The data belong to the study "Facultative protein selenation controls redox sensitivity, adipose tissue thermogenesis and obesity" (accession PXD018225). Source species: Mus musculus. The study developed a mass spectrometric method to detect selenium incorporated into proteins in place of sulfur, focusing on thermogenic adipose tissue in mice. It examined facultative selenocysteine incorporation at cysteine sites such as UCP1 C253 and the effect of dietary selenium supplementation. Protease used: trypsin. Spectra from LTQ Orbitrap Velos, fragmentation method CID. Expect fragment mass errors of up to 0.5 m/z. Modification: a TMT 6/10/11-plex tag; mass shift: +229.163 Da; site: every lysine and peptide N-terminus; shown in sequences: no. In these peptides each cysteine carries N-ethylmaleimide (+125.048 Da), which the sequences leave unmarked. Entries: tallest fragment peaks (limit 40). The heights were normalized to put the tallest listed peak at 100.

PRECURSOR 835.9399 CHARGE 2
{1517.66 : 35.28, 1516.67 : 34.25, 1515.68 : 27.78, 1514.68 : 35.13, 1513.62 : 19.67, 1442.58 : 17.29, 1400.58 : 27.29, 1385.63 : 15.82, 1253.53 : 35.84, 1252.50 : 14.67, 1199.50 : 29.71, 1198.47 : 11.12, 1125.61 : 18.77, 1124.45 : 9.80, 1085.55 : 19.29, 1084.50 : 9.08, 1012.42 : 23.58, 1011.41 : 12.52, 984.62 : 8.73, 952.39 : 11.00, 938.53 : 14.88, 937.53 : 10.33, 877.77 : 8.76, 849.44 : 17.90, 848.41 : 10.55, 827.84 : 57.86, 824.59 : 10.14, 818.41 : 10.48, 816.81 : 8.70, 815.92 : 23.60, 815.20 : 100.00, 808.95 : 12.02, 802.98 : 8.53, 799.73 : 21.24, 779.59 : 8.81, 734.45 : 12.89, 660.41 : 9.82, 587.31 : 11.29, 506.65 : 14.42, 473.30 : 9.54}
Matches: {"GWNFNYLQFPR": "very high, 99%"}
Theoretical neutral mass: 1669.8568 Da | Bond coverage: 7 of 10 | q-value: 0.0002 | Source protein: Sphingosine-1-phosphate lyase 1 (Sgpl1, Q8R0X7) | Taxon: Mus musculus
Peak identities:
{1517.66 : 35.28 [?], 1516.67 : 34.25 [?], 1515.68 : 27.78 [?], 1514.68 : 35.13 [?], 1513.62 : 19.67 [?], 1442.58 : 17.29 [?], 1400.58 : 27.29 [?], 1385.63 : 15.82 [?], 1253.53 : 35.84 [?], 1252.50 : 14.67 [b8], 1199.50 : 29.71 [?], 1198.47 : 11.12 [y9], 1125.61 : 18.77 [?], 1124.45 : 9.80 [b7], 1085.55 : 19.29 [?], 1084.50 : 9.08 [y8], 1012.42 : 23.58 [?], 1011.41 : 12.52 [b6], 984.62 : 8.73 [?], 952.39 : 11.00 [?], 938.53 : 14.88 [?], 937.53 : 10.33 [y7], 877.77 : 8.76 [?], 849.44 : 17.90 [?], 848.41 : 10.55 [b5], 827.84 : 57.86 [precursor-17^2], 824.59 : 10.14 [?], 818.41 : 10.48 [?], 816.81 : 8.70 [?], 815.92 : 23.60 [?], 815.20 : 100.00 [?], 808.95 : 12.02 [?], 802.98 : 8.53 [?], 799.73 : 21.24 [?], 779.59 : 8.81 [?], 734.45 : 12.89 [b4], 660.41 : 9.82 [y5], 587.31 : 11.29 [b3], 506.65 : 14.42 [?], 473.30 : 9.54 [b2]}